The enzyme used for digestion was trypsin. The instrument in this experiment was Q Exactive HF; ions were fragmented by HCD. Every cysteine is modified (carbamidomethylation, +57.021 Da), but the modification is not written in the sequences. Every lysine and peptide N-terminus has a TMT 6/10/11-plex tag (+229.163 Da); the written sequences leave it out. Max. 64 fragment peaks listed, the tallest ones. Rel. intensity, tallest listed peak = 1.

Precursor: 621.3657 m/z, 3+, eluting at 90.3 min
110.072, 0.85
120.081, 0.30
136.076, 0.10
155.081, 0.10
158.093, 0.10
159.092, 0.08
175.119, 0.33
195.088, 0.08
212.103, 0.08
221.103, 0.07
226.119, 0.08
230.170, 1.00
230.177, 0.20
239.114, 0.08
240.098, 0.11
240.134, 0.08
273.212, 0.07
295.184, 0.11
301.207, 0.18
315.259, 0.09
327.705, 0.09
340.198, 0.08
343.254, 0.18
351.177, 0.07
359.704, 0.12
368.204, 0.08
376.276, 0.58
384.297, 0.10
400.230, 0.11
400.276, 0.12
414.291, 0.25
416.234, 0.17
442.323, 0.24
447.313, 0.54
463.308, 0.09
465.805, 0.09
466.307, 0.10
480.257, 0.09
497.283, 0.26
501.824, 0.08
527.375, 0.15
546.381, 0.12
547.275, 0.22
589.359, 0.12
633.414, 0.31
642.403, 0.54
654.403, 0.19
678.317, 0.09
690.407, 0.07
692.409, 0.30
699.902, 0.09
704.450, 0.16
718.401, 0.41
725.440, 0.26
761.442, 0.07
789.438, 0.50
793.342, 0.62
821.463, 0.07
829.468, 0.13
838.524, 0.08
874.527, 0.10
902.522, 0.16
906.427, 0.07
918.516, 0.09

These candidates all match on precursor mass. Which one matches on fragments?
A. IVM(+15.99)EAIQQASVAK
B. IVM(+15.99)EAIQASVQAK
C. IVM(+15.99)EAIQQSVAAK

A.

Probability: 99%
Marked peaks:
- 230.17: cleaved tag
- 315.26: a_1
- 343.25: b_1
- 376.28: y_1
- 442.32: b_2
- 447.31: y_2
- 546.38: y_3
- 589.36: b_3
- 633.41: y_4
- 654.40: b_4-CH4SO
- 690.41: a_4
- 704.45: y_5
- 718.40: b_4
- 725.44: b_5-CH4SO
- 761.44: a_5
- 789.44: b_5
- 838.52: b_6-CH4SO
- 874.53: a_6
- 902.52: b_6
Likely co-fragmented peptide: GEMMDLQHGSLFLR (3+, m/z 621.65): y_1 175.12, b_2 416.23, b_3 547.28, b_4 678.32, y_6 692.41, b_5 793.34, y_7 829.47, b_6 906.43